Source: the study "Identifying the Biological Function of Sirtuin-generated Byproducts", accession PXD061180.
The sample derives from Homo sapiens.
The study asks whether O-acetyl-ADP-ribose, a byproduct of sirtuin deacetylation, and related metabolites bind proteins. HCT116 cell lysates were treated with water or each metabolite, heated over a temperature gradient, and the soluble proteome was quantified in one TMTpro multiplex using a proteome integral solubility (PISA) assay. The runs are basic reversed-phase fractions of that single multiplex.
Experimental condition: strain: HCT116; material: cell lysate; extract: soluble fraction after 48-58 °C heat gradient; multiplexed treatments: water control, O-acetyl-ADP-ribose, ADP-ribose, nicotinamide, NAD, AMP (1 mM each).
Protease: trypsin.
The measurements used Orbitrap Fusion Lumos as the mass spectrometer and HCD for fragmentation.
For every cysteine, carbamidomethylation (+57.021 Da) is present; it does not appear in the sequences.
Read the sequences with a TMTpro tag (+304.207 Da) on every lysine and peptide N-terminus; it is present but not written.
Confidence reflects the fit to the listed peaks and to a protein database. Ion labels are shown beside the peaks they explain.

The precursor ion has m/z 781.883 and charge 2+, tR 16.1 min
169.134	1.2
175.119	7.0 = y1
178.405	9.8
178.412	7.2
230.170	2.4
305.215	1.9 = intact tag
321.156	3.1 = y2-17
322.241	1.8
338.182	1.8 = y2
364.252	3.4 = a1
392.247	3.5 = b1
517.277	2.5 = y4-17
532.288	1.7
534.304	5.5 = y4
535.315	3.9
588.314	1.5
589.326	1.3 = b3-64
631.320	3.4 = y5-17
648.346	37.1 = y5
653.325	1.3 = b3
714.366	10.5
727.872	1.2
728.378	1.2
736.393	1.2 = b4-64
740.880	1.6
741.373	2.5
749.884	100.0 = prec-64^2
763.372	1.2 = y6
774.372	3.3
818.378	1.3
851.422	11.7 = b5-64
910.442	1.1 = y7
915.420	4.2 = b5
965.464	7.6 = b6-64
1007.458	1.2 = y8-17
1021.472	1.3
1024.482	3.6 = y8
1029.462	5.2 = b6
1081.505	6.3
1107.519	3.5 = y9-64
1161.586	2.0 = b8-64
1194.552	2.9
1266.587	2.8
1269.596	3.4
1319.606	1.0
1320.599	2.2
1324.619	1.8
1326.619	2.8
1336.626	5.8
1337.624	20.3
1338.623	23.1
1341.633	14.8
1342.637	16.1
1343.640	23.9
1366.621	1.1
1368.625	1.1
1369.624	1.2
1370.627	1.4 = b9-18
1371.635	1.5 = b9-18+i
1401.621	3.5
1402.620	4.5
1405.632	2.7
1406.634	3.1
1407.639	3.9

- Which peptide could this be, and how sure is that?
  SM[+15.9949]NFDNPVYR
How sure: 99%

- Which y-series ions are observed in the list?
  y1, y2, y4, y5, y6, y7 and y8.

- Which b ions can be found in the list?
  b1, b3, b5 and b6.

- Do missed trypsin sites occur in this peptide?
  It has none.

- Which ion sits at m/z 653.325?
  For m/z 653.325, the assignment is b3: the first 3 residues (SMN), charge 1+.